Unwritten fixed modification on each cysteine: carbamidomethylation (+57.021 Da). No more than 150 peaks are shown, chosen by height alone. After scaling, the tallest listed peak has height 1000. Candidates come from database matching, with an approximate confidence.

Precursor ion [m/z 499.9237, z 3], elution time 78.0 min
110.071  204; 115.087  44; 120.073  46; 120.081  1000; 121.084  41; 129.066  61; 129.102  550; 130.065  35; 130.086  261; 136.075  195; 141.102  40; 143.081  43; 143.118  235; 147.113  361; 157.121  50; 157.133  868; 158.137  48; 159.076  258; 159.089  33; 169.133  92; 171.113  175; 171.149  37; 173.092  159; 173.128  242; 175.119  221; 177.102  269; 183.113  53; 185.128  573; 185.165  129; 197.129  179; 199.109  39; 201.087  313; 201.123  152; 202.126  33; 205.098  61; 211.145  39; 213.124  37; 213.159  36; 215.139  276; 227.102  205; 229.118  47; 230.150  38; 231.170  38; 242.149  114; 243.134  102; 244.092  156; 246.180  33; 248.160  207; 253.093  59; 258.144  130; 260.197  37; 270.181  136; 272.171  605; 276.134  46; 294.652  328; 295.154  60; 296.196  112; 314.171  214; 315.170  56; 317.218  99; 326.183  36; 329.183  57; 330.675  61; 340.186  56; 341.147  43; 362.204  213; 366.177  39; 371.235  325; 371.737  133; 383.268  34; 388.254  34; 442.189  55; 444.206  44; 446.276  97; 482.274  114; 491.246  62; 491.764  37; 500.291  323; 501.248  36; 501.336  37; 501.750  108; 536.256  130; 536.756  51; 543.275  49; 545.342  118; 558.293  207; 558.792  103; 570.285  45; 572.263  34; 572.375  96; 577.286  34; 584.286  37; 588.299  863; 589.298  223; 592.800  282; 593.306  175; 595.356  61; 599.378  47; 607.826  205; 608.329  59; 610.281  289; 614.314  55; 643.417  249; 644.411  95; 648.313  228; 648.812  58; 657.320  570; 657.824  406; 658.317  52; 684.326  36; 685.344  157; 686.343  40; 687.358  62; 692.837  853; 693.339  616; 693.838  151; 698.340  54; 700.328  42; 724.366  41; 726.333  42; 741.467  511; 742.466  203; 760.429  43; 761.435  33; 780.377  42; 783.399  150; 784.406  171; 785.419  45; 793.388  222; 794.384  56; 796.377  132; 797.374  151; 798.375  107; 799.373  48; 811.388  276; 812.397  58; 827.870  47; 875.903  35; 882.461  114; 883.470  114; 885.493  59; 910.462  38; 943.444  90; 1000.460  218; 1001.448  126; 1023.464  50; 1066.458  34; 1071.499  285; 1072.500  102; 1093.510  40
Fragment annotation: none
Putative IDs: not identified
Neutral mass: 1496.749 Da

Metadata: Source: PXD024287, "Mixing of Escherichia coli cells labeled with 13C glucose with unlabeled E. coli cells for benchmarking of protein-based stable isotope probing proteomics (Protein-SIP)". Species sampled: Escherichia coli. The proteins were cleaved with trypsin. Spectra were recorded on Q Exactive Plus using HCD fragmentation.